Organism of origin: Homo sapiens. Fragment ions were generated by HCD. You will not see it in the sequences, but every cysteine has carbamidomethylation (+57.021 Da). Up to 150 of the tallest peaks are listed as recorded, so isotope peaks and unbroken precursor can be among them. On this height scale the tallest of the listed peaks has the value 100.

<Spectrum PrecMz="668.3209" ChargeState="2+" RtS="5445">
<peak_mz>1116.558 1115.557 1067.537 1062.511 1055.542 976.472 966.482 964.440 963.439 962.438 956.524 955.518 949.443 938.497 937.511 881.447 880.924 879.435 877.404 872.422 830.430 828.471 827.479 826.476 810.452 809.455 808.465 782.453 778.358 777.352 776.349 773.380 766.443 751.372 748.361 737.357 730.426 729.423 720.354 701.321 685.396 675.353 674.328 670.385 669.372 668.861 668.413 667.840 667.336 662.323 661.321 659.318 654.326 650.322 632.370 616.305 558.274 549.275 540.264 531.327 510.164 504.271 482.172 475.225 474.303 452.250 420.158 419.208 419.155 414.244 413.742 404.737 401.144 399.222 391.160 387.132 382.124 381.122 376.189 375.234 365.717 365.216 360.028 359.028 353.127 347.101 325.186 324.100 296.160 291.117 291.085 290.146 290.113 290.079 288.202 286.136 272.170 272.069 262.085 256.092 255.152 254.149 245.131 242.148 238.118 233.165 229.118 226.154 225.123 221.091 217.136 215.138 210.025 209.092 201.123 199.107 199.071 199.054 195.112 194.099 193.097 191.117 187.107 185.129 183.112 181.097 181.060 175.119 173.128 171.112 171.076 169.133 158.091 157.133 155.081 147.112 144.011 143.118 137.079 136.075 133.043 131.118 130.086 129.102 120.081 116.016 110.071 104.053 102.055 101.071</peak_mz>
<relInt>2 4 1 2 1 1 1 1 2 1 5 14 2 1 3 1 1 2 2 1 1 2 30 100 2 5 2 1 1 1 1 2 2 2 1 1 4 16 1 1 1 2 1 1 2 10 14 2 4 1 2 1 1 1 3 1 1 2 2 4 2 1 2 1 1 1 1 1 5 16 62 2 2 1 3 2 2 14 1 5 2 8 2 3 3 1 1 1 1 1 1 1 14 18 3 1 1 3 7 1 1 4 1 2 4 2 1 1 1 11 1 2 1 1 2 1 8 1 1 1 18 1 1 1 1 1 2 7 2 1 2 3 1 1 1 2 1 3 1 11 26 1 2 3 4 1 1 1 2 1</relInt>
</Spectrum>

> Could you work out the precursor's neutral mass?
The calculation (m/z − 1.00728) × 2 returns 1334.627 Da.

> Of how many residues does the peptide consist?
Number of residues: 12.

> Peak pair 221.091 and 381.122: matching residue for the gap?
Difference 160.031, in line with cysteine (C) with carbamidomethylation (residue mass 160.031).

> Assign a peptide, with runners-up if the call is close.
1. GYCEPPTGVSLR - 99%

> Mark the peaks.
826.476 y8 | 413.742 y8++ | 827.479 y8 isotope | 133.043 C(cam) immonium | 193.097 a2 | 290.079 internal CE | 414.244 y8++ isotope | 729.423 y7 | 381.122 b3 | 955.518 y9 | 136.075 Y immonium | 221.091 b2 | 365.216 y7++ | 175.119 y1 | 262.085 internal CE-CO | 956.524 y9 isotope | 375.234 y3 | 809.455 y8-NH3 | 1115.557 y10 | 730.426 y7 isotope | 531.327 y5 | 272.069 internal CE-H2O | 632.370 y6 | 937.511 y9-H2O | 288.202 y2 | 353.127 a3 | 1116.558 y10 isotope | 549.275 y10-H2O++ | 808.465 y8-H2O | 404.737 y8-H2O++ | 173.128 internal SL-CO | 102.055 E immonium | 201.123 internal SL | 382.124 b3 isotope | 510.164 b4 | 387.132 internal CEP | 365.717 y7++ isotope | 482.172 a4 | 810.452 y8-NH3 isotope | 171.112 internal PT-CO | 324.100 internal YC | 181.097 internal PT-H2O | 296.160 internal PPT | 195.112 internal PP | 199.107 internal PT | 194.099 a2 isotope | 452.250 internal PPTGV | 291.085 internal CE isotope | 938.497 y9-NH3 | 137.079 Y immonium isotope | 659.318 precursor-H2O++ | 187.107 internal VS | 183.112 internal SL-H2O | 558.274 y10++ | 158.091 y1-NH3 | 474.303 y4

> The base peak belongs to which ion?
The ion at m/z 826.476 is y8, corresponding to the last 8 residues (PPTGVSLR), charge 1+.

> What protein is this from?
Cytochrome c1, heme protein, mitochondrial (CYC1, P08574), residues 217 to 228.